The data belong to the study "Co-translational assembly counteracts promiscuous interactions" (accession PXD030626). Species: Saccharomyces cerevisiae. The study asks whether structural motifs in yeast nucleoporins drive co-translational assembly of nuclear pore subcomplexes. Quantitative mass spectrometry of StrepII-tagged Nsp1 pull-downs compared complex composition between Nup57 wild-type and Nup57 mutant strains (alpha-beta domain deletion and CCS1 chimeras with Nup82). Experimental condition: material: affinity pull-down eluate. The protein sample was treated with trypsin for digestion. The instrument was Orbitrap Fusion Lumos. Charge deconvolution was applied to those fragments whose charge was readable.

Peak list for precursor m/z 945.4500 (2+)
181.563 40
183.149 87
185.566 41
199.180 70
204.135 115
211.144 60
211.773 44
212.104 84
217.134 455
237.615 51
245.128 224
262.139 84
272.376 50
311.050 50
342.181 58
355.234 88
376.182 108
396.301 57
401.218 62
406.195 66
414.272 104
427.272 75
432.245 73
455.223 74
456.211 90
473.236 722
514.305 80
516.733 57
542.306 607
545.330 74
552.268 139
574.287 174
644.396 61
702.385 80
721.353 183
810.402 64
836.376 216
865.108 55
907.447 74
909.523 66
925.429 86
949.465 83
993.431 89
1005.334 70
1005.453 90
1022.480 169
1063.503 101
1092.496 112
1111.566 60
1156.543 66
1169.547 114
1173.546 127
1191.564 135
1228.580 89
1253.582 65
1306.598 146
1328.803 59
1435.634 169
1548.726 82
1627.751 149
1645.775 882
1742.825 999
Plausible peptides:
* FPPLEDQNIDFTPNDK [confident, 99%]
Mods: none; Mass error: +0.6 ppm; Cleavages seen: 14 of 15; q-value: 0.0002; Source protein: Clathrin light chain (CLC1, P17891); Residues: 5-20; Protein's organism: Saccharomyces cerevisiae; Measured neutral mass: 1888.885 Da; Order not shown by the fragments: D15-K16
Peak identities: [(183.15, "internal PL-CO"), (211.14, "internal PL"), (212.10, "internal PN"), (217.13, "a(2)"), (245.13, "b(2)"), (262.14, "y(2)"), (342.18, "b(3)"), (376.18, "y(3)"), (455.22, "y(4)-H2O"), (456.21, "y(4)-NH3"), (473.24, "y(4)"), (552.27, "internal PPLED"), (574.29, "y(5)"), (721.35, "y(6)"), (836.38, "y(7)"), (949.47, "y(8)"), (1063.50, "y(9)"), (1169.55, "b(10)"), (1173.55, "y(10)-H2O"), (1191.56, "y(10)"), (1306.60, "y(11)"), (1435.63, "y(12)"), (1548.73, "y(13)"), (1627.75, "y(14)-H2O"), (1645.78, "y(14)"), (1742.83, "y(15)")]